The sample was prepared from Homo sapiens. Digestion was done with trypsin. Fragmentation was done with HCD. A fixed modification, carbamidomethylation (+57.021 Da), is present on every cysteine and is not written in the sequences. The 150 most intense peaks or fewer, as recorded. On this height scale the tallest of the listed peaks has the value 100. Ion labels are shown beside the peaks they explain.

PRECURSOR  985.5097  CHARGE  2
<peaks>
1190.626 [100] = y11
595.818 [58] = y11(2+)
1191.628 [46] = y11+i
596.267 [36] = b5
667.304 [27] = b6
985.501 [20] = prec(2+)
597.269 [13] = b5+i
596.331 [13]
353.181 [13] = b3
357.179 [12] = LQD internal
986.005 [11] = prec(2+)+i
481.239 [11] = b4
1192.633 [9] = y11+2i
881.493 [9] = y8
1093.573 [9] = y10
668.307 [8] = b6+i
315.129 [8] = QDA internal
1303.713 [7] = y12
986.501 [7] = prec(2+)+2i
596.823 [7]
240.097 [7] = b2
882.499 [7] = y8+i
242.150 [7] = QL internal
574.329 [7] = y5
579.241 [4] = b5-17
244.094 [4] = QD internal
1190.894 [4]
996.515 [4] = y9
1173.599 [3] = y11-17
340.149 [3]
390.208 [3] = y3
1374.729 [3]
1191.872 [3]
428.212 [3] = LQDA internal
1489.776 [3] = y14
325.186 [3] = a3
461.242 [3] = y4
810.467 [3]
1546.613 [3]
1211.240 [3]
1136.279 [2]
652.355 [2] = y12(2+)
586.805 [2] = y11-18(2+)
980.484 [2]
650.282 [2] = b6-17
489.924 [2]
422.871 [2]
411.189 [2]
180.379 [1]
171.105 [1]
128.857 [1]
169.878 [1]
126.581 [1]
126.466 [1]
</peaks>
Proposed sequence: (pyro)-QQLQDALPPDAHVLASQR, 99%
PTMs: cyclisation to pyroglutamate on the N-terminus | Chemical formula: C85H136N26O28 | Calculated mass: 1969.0017 Da | Precursor error: +1.6 ppm | Intensity explained: 89% | Cleavages seen: 12 of 17 | Protein: Patatin-like phospholipase domain-containing protein 5 (PNPLA5, Q7Z6Z6) | Location: 98-115 | Organism: Homo sapiens | Precursor neutral mass: 1969.005 Da | Order not shown by the fragments: Q1-Q2, A11-V13, S16-R18